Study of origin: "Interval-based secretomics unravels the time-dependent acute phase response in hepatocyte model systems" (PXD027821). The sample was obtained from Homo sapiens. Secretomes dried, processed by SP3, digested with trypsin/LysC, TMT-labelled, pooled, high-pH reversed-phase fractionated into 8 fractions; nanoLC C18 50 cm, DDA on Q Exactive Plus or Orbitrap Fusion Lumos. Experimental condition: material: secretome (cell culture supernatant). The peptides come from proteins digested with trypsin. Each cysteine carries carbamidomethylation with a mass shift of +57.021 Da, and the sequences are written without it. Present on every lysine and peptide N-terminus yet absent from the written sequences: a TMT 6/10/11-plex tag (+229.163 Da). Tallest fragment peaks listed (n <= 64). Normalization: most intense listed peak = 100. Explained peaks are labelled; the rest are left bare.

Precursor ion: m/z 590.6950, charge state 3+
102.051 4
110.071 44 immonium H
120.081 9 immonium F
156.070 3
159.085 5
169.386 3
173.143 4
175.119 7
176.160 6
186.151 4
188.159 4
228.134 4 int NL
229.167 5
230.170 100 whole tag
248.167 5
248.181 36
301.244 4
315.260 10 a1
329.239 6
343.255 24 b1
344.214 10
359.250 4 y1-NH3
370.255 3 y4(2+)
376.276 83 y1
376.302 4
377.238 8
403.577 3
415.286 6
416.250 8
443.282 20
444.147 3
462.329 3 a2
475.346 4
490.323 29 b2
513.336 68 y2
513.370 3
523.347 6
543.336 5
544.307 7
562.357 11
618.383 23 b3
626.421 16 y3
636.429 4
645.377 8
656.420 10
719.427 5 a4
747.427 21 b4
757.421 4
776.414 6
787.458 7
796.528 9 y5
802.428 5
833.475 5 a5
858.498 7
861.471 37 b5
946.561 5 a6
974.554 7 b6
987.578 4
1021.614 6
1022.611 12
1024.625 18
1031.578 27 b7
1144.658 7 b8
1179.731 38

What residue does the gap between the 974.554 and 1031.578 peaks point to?
The interval measures 57.024 and matches glycine (G), residue mass 57.021.

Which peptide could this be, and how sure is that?
LFQENLGLLHK
Certainty: very strong

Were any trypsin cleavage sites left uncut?
It has none.

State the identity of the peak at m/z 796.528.
The identity of the m/z 796.528 peak is y5: the last 5 residues (GLLHK), charge 1+.

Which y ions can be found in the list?
y1, y2, y3, y4 and y5.

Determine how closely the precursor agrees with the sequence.
By calculation the m/z is 590.6941, which means an error of +1.5 ppm.